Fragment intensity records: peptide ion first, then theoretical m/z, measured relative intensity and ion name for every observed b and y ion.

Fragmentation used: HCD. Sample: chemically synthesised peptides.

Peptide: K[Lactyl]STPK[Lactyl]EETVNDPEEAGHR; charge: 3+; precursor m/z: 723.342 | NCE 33
1482.646 | 5.0 y13
1353.603 | 4.0 y12
1224.560 | 6.8 y11
1123.513 | 7.8 y10
1045.505 | 3.7 b8
1024.444 | 37.1 y9
944.457 | 4.1 b7
940.935 | 3.0 y16++
910.401 | 17.3 y8
890.411 | 15.8 y15++
841.884 | 2.0 y14++
815.415 | 6.6 b6
795.374 | 100.0 y7
698.322 | 10.6 y6
686.372 | 11.7 b5
569.279 | 23.7 y5
562.260 | 1.3 y10++
523.256 | 3.7 b8++
512.726 | 2.1 y9++
472.732 | 2.8 b7++
455.704 | 4.8 y8++
408.211 | 4.0 b6++
398.191 | 36.6 y7++
389.203 | 21.2 b3
369.199 | 8.9 y3
343.690 | 1.7 b5++
312.178 | 3.9 y2
288.155 | 15.9 b2
175.119 | 19.4 y1

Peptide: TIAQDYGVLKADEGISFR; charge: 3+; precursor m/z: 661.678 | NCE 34
1569.791 | 15.4 y14
1454.764 | 9.4 y13
1291.700 | 34.3 y12
1234.679 | 13.1 y11
1135.611 | 76.1 y10
1022.527 | 71.4 y9
894.432 | 100.0 y8
884.947 | 90.0 y16++
849.428 | 18.5 y15++
823.394 | 30.8 y7
785.399 | 35.5 y14++
727.886 | 35.9 y13++
708.367 | 46.3 y6
646.354 | 17.2 y12++
617.843 | 2.7 y11++
579.325 | 22.7 y5
568.309 | 14.9 y10++
511.767 | 15.7 y9++
409.219 | 13.1 y3
322.187 | 4.0 y2
286.176 | 6.4 b3
215.139 | 61.7 b2
175.119 | 37.7 y1

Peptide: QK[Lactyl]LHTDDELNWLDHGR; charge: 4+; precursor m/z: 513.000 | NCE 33
1266.596 | 5.5 b10
1152.553 | 4.3 b9
1139.559 | 1.9 y9
1039.469 | 7.4 b8
1010.517 | 3.1 y8
909.426 | 1.2 b14++
897.433 | 15.8 y7
795.400 | 1.1 b6
783.390 | 26.0 y6
783.383 | 26.0 b12++
735.834 | 3.8 y12++
685.310 | 3.2 y11++
633.802 | 2.3 b10++
627.797 | 4.0 y10++
597.310 | 54.7 y5
579.325 | 5.7 b4
576.780 | 3.5 b9++
574.273 | 1.8 y14+++
570.283 | 1.8 y9++
536.578 | 1.8 y13+++
520.238 | 10.3 b8++
505.762 | 6.7 y8++
484.226 | 94.2 y4
449.220 | 14.3 y7++
442.266 | 7.1 b3
392.198 | 13.0 y6++
369.199 | 100.0 y3
329.182 | 4.6 b2
299.159 | 7.0 y5++
290.166 | 1.6 b4++
242.617 | 5.9 y4++
232.140 | 17.0 y2
185.103 | 13.0 y3++
175.119 | 20.3 y1

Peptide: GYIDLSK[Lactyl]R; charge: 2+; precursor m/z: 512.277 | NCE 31
849.435 | 0.3 b7
803.462 | 41.1 y6
690.378 | 100.0 y5
649.319 | 0.9 b6
575.351 | 44.0 y4
562.287 | 0.7 b5
483.766 | 0.1 y7++
462.267 | 29.4 y3
449.203 | 4.8 b4
402.235 | 3.2 y6++
375.235 | 5.2 y2
345.693 | 0.5 y5++
334.176 | 4.2 b3
221.092 | 35.3 b2
175.119 | 14.1 y1

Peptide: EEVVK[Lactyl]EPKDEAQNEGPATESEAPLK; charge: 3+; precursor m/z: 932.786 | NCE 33
1342.649 | 30.3 y13
1325.622 | 11.5 b24++
1228.606 | 19.9 y12
1170.564 | 14.1 y21++
1099.563 | 100.0 y11
1042.542 | 63.6 y10
1005.984 | 39.1 y19++
945.489 | 21.8 y9
874.452 | 49.6 y8
786.388 | 13.7 b6
773.404 | 21.9 y7
644.361 | 26.6 y6
521.774 | 35.6 y10++
428.287 | 44.2 y4
358.161 | 62.9 b3
357.250 | 66.8 y3
259.092 | 84.3 b2
147.113 | 29.3 y1

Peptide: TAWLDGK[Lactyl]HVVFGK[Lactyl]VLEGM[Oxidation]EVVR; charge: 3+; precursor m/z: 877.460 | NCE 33
1682.890 | 10.5 b14
1649.893 | 9.2 y14
1583.822 | 11.5 b13
1550.825 | 12.6 y13
1451.756 | 19.1 y12
1383.706 | 24.1 b12
1326.684 | 21.9 b11
1304.688 | 25.7 y11
1247.666 | 9.2 y10
1229.644 | 14.1 y20++
1228.630 | 8.9 b21++
1179.616 | 44.9 b10
1136.604 | 10.7 y19++
1080.547 | 45.0 b9
1080.062 | 7.4 y18++
1065.040 | 6.7 b18++
1047.550 | 44.8 y9
1022.548 | 6.3 y17++
981.479 | 20.7 b8
948.482 | 100.0 y8
844.420 | 5.0 b7
835.398 | 75.6 y7
792.414 | 10.0 b13++
706.355 | 71.0 y6
540.777 | 6.0 b9++
502.298 | 11.2 y4
472.255 | 7.6 b4
373.256 | 10.6 y3
359.171 | 34.9 b3
274.187 | 12.4 y2
175.119 | 48.9 y1
173.092 | 23.6 b2

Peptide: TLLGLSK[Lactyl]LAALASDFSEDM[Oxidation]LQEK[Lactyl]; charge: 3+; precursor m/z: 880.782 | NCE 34
1157.062 | 8.1 y20++
1128.551 | 45.9 y19++
1072.009 | 99.3 y18++
585.361 | 12.7 b6
498.329 | 10.7 b5
385.245 | 61.7 b4
328.223 | 8.5 b3
215.139 | 100.0 b2
110.071 | 15.6 y1++

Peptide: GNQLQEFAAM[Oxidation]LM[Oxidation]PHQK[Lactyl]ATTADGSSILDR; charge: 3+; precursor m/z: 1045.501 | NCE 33
1768.882 | 37.8 y16
1534.771 | 26.0 y14
1406.712 | 44.5 y13
1297.615 | 10.9 y23++
1266.578 | 10.7 b23++
1206.596 | 42.6 y12
1159.559 | 25.3 y21++
1135.559 | 29.8 y11
1034.511 | 26.5 y10
933.464 | 19.3 y9
884.945 | 35.5 y16++
862.427 | 17.8 y8
836.418 | 26.2 y15++
747.400 | 100.0 y7
603.346 | 9.4 y5
413.214 | 13.9 b4
403.230 | 12.2 y3
300.130 | 83.5 b3
290.146 | 8.6 y2
175.119 | 89.1 y1
172.072 | 30.6 b2

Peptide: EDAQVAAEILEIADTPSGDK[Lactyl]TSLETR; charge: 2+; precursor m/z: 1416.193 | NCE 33
1904.945 | 19.6 y17
1791.861 | 15.1 y16
1662.818 | 25.4 y15
1549.734 | 65.0 y14
1478.697 | 40.7 y13
1363.670 | 67.3 y12
1262.622 | 100.0 y11
1169.568 | 8.3 b11
1165.570 | 7.8 y10
1078.537 | 6.5 y9
1040.526 | 7.5 b10
927.442 | 22.3 b9
906.489 | 50.7 y7
814.358 | 38.5 b8
706.373 | 13.2 y6
685.315 | 22.0 b7
614.278 | 18.2 b6
605.325 | 14.5 y5
543.241 | 19.3 b5
518.293 | 4.1 y4
444.173 | 23.7 b4
405.209 | 8.2 y3
316.114 | 15.2 b3
276.167 | 28.0 y2
245.077 | 7.1 b2
175.119 | 12.2 y1